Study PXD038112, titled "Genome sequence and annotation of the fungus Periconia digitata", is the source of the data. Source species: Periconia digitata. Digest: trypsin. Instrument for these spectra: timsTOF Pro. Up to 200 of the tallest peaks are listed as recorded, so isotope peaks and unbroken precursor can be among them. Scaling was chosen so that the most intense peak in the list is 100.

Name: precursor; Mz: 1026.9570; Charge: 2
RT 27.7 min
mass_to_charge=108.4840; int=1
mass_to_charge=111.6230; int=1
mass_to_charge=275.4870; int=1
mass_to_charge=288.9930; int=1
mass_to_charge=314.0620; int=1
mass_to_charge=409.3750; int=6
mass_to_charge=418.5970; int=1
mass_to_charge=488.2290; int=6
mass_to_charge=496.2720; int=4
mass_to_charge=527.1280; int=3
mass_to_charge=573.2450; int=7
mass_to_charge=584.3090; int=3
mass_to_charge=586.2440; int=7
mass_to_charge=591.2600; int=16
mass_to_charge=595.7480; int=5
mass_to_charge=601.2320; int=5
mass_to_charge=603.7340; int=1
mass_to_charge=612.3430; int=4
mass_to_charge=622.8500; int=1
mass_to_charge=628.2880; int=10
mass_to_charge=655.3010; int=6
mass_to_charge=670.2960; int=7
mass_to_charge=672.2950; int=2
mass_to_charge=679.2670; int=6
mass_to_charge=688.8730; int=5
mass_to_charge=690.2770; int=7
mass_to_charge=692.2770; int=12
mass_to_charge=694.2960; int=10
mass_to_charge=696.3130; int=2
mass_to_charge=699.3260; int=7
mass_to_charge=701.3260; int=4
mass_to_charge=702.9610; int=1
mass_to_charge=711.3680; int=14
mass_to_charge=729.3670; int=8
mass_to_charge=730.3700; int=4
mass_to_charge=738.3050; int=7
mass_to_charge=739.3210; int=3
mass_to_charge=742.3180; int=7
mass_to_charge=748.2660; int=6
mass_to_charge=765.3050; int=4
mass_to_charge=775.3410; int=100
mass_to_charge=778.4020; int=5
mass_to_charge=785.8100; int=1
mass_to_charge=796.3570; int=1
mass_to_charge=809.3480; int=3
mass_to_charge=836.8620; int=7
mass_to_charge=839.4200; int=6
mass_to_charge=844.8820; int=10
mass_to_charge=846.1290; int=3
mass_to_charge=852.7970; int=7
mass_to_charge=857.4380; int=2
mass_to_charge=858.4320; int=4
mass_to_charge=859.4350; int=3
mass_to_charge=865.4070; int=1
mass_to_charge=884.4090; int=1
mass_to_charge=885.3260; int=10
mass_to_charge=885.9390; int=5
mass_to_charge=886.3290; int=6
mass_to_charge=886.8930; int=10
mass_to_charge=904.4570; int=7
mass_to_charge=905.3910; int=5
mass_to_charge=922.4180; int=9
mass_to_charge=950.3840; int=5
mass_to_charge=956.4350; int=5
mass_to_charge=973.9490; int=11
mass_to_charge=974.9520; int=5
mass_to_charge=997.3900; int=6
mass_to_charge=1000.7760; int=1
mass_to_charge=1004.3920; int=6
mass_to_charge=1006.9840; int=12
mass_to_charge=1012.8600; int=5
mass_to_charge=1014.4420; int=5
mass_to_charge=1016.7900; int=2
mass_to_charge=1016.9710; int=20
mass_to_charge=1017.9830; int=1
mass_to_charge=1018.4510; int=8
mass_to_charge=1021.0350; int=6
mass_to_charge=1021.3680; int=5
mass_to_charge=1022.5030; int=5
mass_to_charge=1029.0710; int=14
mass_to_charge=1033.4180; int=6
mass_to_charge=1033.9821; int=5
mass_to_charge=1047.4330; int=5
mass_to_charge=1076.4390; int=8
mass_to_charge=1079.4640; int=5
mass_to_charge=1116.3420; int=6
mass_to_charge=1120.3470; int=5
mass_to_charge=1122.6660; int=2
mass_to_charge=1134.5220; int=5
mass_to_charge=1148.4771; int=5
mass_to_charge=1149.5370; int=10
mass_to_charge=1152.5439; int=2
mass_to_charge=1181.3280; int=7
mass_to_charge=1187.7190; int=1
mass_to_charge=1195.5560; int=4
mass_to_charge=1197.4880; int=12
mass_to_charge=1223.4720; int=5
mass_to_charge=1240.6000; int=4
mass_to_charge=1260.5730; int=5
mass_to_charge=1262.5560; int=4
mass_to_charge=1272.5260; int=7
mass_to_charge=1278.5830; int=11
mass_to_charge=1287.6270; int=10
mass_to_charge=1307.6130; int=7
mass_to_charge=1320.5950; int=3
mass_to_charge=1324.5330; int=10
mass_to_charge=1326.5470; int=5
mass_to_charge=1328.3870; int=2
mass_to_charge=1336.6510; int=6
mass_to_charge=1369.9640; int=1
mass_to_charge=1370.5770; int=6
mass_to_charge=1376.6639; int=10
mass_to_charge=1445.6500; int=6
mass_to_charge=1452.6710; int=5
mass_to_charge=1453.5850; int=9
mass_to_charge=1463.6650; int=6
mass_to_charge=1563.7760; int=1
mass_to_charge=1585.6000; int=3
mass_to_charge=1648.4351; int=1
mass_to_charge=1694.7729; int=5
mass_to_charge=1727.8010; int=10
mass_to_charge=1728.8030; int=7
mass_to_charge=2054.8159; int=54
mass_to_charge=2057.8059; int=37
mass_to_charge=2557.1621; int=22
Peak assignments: y6 591.2600 | y8 775.3410 | y10 1033.4180 | y12 1324.5330 | b7 729.3670 | b8 857.4380 | b10 1149.5370 | b11 1278.5830 | y6-H2O 573.2450 | b5-H2O 496.2720 | b7-H2O 711.3680 | b8-H2O 839.4200 | b11-H2O 1260.5730 | b13-NH3 1445.6500 | b16-H2O 1727.8010 | precursor-NH3^2+ 1018.4510 | b7 isotope 730.3700 | b16-H2O isotope 1728.8030
Leading candidate: TVEAISQQYEEPSPSVDSS
Confidence: 0.90
Modified residues: none
Formula: C86H133N21O37
Calculated monoisotopic mass: 2051.9171 Da
Mass error: -8.6 ppm
Share of listed intensity explained: 27%
Residues the ladder does not order: T1-Q7, P12-S13, P14-S19